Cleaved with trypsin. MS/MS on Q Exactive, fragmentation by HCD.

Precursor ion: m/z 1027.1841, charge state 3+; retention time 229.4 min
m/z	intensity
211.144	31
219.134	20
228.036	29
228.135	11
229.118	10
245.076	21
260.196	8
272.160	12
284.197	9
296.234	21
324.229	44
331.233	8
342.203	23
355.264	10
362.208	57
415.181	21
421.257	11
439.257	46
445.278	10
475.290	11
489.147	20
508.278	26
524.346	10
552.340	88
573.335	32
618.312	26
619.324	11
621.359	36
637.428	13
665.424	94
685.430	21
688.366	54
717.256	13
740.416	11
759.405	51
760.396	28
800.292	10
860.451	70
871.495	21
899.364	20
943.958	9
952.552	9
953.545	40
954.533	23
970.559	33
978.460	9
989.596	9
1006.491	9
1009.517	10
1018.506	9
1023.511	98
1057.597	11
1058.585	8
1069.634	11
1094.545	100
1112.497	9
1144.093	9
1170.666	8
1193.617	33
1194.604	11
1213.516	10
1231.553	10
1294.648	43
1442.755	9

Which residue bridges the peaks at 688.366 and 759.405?
The interval measures 71.039 and matches alanine (A), residue mass 71.037.

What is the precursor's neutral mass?
(m/z − 1.00728) × 3 = 3078.530 Da.

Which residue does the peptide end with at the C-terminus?
Lysine, i.e. K.

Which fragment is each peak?
ion	m/z
y2	260.196
y3	331.233
y4	445.278
y6	573.335
y7	688.366
y8	759.405
y9	860.451
y10	1023.511
y11	1094.545
y12	1193.617
y13	1294.648
b2	228.135
b8	871.495
b9	970.559
b10	1069.634
b13	1442.755
y10-NH3	1006.491
b7-NH3	740.416
b9-H2O	952.552
b9-NH3	953.545
internal-VE	229.118
internal-ED	245.076
internal-TVA	272.160
internal-EDED	489.147

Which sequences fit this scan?
QVTLTLTNVVEDEDEVTVAYTAN[Deamidated]GANALK 99%

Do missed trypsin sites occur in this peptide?
No.

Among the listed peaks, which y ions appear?
y2, y3, y4, y6, y7, y8, y9, y10, y11, y12 and y13.